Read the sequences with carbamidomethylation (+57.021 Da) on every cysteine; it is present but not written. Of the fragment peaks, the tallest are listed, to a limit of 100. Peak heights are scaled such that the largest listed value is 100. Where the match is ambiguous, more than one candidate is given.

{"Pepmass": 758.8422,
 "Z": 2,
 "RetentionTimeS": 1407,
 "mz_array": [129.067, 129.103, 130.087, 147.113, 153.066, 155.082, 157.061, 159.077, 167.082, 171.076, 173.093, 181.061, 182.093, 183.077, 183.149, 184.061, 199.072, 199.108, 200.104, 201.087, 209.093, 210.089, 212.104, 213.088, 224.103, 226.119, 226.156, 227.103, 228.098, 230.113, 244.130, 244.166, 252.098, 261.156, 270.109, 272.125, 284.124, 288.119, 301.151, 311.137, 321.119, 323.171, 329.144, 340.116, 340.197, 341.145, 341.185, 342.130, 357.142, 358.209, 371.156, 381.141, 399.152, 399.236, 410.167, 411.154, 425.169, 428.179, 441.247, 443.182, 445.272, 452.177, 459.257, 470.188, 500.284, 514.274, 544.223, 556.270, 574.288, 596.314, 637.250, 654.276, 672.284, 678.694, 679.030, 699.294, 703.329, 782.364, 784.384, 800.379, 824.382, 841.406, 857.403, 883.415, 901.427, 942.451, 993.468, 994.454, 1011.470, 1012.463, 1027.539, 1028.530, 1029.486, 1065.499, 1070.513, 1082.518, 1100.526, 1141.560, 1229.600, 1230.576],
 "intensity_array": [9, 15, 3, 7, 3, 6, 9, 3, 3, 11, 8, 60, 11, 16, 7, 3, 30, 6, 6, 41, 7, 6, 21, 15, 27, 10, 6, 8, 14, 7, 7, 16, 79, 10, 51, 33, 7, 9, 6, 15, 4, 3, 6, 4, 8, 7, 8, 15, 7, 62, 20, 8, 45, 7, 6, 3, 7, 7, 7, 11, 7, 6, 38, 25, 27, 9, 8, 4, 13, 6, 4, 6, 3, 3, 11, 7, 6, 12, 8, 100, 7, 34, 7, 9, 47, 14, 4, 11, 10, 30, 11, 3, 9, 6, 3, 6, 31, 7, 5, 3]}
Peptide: [Acetyl]-SSAEAQTPEDTPNK
How sure: 85%
Competing matches: [Acetyl]-SASEAQTPEDTPNK - 15%
PTMs: acetylation on the N-terminus
Mass error: +0.6 ppm
From protein: Trans-Golgi network integral membrane protein 2 (TGOLN2, O43493)
Location: 70-83
Annotated peaks, taking the likeliest candidate:
mz,ion
129.103,y1-H2O
130.087,y1-NH3
147.113,y1
159.077,int. SA
173.093,int. AE-CO
183.077,int. AE-H2O
199.072,b2-H2O
199.108,int. TP
200.104,int. AQ
201.087,int. AE
209.093,int. PE-H2O
212.104,int. PN
227.103,int. PE
230.113,int. QT
244.130,y2-NH3
261.156,y2
270.109,b3-H2O
272.125,int. AEA
288.119,b3
301.151,int. AQT
311.137,int. EAQ-H2O
329.144,int. EAQ
340.197,y3-H2O
341.185,y3-NH3
342.130,int. PED
358.209,y3
399.152,b4-H2O
428.179,int. DTPN
441.247,y4-H2O
459.257,y4
470.188,b5-H2O
556.270,y5-H2O
574.288,y5
654.276,int. PEDTPN
699.294,b7-H2O
703.329,y6
782.364,y7-H2O
800.379,y7
883.415,y8-H2O
901.427,y8
1011.470,y9-H2O
1012.463,y9-NH3
1029.486,y9
1082.518,y10-H2O
1100.526,y10

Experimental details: Source organism: Homo sapiens. Enzymatic digestion was performed using trypsin. Precursors were fragmented using HCD.